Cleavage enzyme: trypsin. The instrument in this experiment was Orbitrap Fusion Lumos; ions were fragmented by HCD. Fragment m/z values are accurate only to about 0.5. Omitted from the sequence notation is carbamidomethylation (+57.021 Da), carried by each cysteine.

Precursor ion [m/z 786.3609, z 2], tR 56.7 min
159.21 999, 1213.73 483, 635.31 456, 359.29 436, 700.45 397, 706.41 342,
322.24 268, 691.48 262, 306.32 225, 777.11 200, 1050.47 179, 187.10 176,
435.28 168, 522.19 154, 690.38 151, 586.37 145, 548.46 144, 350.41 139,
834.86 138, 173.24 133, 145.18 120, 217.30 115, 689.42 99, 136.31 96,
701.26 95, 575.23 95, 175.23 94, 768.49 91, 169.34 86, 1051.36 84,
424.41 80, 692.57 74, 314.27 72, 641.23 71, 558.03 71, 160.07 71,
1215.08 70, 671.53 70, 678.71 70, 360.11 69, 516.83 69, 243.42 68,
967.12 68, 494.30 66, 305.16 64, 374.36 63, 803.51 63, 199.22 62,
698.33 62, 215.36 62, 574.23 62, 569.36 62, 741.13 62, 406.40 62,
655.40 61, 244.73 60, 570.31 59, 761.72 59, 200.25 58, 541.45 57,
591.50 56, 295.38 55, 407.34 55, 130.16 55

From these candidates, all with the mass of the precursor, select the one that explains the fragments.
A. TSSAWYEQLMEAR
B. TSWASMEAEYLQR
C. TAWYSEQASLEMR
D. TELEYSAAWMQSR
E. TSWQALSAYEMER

C
Matched ions (b and y): 3 for A, 2 for B, 13 for C, 3 for D and 4 for E.

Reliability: 99%
Peak annotations:
- 136.31: immonium Y
- 145.18: a2
- 159.21: immonium W
- 173.24: b2
- 175.23: y1
- 306.32: y2
- 359.29: b3
- 360.11: b3 isotope
- 435.28: y3
- 494.30: a4
- 522.19: b4
- 548.46: y4
- 591.50: b5-H2O
- 635.31: y5
- 689.42: y6-NH3
- 691.48: y11-H2O²⁺
- 700.45: y11²⁺
- 706.41: y6
- 1050.47: y9
- 1051.36: y9 isotope
- 1213.73: y10